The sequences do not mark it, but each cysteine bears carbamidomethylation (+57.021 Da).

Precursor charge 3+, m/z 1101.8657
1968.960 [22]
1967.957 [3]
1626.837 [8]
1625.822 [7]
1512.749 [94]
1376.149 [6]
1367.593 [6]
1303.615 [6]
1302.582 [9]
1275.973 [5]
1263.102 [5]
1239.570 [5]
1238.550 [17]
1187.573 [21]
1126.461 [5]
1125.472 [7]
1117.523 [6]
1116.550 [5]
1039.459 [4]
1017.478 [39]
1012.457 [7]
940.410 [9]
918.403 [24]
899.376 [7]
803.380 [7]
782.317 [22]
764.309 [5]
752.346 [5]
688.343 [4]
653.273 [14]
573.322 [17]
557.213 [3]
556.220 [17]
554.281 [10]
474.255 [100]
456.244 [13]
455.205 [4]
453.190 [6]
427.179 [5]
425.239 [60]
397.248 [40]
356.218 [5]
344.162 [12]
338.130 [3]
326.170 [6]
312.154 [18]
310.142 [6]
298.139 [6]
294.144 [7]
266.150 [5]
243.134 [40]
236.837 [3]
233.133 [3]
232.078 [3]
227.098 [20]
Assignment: [Gln->pyro-Glu]-QSILEPEPEAEEPVM[Oxidation]LPLDAVVDDDVPTEK [99%]
Molecular formula: C144H227N31O55S | Error: +3.4 ppm | Backbone bonds with an ion: 15 of 29 | Protein match: BTB domain-containing protein (SMACR_07310, A0A8S8ZHR1) | Position in protein: 431-460 | Observed mass: 3302.575 Da | Residues whose order the peaks leave open: Q1-I3, P6-E12, P13-M15, P17-L18, P27-K30
Matched peaks: [(243.134, "internal LE"), (294.144, "b3-H2O+"), (298.139, "internal PEA"), (312.154, "b3+"), (326.170, "internal EPV"), (344.162, "internal PVM[Oxidation]"), (356.218, "internal ILE"), (425.239, "b4+"), (427.179, "internal EPEA"), (456.244, "y4-H2O+"), (474.255, "y4+"), (554.281, "b5+"), (556.220, "internal PEAEE"), (573.322, "y5+"), (653.273, "internal PEPEAE"), (688.343, "y6+"), (803.380, "y7+"), (918.403, "y8+"), (1017.478, "y9+"), (1116.550, "y10+"), (1187.573, "y11+"), (1302.582, "y12+"), (1512.749, "y14+"), (1625.822, "y15+"), (1626.837, "y15+ M+1"), (1968.960, "y18+")]

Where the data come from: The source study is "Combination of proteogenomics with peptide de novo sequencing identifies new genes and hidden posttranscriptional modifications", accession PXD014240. Source species: Sordaria macrospora. Experimental condition: strain: R19027 (wild type); genotype: wild type; genome: PRJNA391581; material: mycelium; time: 7 days; medium: BMM liquid medium; method: trypsin digestion, pH 8. enzyme=trypsin.